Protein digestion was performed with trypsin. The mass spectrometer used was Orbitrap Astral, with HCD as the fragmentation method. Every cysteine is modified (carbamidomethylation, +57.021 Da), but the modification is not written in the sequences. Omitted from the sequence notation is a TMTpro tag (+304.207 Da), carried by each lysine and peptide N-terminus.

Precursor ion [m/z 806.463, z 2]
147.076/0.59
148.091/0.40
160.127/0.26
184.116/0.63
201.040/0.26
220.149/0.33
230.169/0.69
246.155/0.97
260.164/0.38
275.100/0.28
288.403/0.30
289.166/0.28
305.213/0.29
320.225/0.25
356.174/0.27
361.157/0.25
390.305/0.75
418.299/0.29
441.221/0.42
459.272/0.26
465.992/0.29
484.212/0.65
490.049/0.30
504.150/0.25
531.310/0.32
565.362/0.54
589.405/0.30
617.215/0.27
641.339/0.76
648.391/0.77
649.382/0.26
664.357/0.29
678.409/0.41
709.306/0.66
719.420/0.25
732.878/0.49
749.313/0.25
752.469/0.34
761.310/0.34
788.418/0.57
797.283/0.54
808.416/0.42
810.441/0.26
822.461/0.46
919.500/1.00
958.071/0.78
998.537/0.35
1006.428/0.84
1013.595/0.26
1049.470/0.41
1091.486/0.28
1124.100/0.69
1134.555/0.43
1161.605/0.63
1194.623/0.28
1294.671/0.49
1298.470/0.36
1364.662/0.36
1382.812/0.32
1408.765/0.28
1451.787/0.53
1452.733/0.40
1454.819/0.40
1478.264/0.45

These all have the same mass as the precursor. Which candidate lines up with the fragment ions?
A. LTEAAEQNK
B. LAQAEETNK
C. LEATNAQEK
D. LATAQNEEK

LTEAAEQNK, option A. Matched b and y ions stand at 8 for A, 4 for B, 4 for C and 3 for D.

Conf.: 0.99
Peak annotations:
* 305.21 = intact tag
* 390.31 = a1
* 418.30 = b1
* 565.36 = y2
* 648.39 = b3
* 719.42 = b4
* 822.46 = y4
* 919.50 = b6
* 1161.61 = b8
* 1194.62 = y8